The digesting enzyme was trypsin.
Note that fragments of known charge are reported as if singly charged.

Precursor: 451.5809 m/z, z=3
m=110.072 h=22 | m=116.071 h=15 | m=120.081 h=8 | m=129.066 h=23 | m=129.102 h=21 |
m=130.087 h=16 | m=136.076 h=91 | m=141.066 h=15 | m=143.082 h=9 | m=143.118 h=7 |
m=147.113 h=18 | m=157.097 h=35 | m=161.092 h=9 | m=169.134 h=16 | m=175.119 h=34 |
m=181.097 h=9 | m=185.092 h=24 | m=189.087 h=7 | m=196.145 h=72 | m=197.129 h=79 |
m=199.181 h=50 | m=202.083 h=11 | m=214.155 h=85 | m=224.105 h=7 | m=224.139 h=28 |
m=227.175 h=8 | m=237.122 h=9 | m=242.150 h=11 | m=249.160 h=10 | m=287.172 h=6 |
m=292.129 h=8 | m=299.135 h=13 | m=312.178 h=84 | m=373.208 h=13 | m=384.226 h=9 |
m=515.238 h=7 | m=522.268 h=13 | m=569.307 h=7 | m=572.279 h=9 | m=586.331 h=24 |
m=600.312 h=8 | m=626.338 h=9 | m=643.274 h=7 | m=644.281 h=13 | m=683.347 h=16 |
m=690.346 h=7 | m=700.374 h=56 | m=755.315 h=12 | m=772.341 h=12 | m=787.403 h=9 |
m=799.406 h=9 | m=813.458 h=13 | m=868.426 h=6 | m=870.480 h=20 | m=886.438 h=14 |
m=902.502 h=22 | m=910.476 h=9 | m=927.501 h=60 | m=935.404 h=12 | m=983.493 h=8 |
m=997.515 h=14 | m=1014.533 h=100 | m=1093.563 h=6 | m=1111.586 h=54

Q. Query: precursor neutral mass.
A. That works out to 1351.721 Da: (m/z − 1.00728) × 3.

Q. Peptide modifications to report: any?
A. No reportable modification.

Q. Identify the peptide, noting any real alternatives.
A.
1. QLPSGGLNGRPEK (0.99)

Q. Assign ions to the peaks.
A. 147.113 (y1); 373.208 (y3); 586.331 (y5); 700.374 (y6); 813.458 (y7); 870.480 (y8); 927.501 (y9); 1014.533 (y10); 1111.586 (y11); 242.150 (b2); 129.102 (y1-18); 130.087 (y1-17); 569.307 (y5-17); 683.347 (y6-17); 910.476 (y9-17); 997.515 (y10-17); 224.139 (b2-18); 522.268 (b6-18); 214.155 (a2); 202.083 (internal SGG); 299.135 (internal PSGG)

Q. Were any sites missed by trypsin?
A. No, none.

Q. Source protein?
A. Geranylgeranyl transferase type-2 subunit beta (LOC118264667, A0A9R0F534, Spodoptera frugiperda), residues 236 to 248; the same sequence is also encoded elsewhere (other genes: 2).

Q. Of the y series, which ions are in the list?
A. y1, y3, y5, y6, y7, y8, y9, y10 and y11.

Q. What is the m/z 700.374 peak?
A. m/z: 700.374 | Ion: y6 | Description: the last 6 residues (NGRPEK), charge 1+